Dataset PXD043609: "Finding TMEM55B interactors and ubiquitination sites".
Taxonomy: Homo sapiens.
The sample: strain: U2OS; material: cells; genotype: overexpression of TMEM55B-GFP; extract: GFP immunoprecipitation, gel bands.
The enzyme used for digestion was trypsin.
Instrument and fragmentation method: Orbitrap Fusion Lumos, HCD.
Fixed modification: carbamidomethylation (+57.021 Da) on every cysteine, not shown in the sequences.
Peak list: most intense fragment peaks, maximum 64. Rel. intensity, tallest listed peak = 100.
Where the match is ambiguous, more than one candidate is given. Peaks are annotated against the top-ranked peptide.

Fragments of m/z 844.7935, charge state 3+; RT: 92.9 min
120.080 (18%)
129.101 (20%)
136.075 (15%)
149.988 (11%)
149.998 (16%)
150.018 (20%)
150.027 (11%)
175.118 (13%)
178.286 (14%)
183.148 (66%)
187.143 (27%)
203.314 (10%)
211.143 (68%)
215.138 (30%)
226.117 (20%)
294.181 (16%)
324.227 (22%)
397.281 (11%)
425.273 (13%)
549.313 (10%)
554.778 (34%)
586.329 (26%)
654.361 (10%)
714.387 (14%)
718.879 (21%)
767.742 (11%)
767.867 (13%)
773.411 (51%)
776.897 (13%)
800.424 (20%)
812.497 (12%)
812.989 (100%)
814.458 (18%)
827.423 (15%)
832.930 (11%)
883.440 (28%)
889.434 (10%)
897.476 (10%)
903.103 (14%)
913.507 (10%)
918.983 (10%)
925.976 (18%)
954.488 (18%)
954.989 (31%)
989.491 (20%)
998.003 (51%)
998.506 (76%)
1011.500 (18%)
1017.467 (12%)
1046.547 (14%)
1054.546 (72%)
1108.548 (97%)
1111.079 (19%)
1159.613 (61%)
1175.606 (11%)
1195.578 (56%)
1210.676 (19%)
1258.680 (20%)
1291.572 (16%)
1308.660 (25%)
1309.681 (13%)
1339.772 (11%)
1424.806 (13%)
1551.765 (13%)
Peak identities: 120.080 (Imm-F), 136.075 (Imm-Y), 175.118 (y1), 183.148 (int(PL-CO)), 187.143 (a2), 211.143 (int(PL)), 215.138 (b2), 226.117 (int(PQ)), 294.181 (b3-H2O), 324.227 (int(PLL)), 397.281 (a4), 425.273 (b4), 549.313 (y4), 554.778 (y9²⁺), 654.361 (int(PLLSGW)), 718.879 (y12²⁺), 773.411 (y20³⁺), 832.930 (y14²⁺), 883.440 (y7), 925.976 (y15²⁺), 954.488 (y16²⁺), 954.989 (y16²⁺ isotope), 989.491 (y17-NH3²⁺), 998.003 (y17²⁺), 998.506 (y17²⁺ isotope), 1011.500 (y8), 1054.546 (y18²⁺), 1108.548 (y9), 1111.079 (y19²⁺), 1159.613 (y20²⁺), 1195.578 (y10), 1308.660 (y11), 1424.806 (b13)
Proposed peptides: {"LTPLLSGWLDKLSPQGNYVFQR": 0.99}
Chemical formula: C118H182N30O32
Error: +2.0 ppm
Intensity explained: 67%